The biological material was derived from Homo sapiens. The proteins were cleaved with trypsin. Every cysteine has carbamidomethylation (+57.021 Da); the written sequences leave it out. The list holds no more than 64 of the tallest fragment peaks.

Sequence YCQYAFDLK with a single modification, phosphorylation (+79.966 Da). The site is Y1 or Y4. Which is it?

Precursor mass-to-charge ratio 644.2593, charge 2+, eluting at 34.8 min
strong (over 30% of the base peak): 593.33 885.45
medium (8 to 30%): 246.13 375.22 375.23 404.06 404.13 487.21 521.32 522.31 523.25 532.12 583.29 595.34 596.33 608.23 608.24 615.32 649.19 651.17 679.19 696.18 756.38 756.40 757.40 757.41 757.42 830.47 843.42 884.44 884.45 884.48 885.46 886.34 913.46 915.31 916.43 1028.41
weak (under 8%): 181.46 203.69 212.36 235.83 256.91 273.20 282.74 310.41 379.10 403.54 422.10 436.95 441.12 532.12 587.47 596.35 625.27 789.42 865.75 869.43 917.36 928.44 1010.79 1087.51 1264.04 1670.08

The site of modification is Y1; the peptide is Y(ph)CQYAFDLK. The evidence from b3 at 532.12, y6 at 756.40 and y7 at 884.45 fits Y1 and not Y4.

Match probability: 0.99
Assignments:
* 375.22 = y3
* 404.06 = b2
* 532.12 = b3
* 593.33 = y5
* 756.40 = y6
* 884.45 = y7
* 885.46 = y7 isotope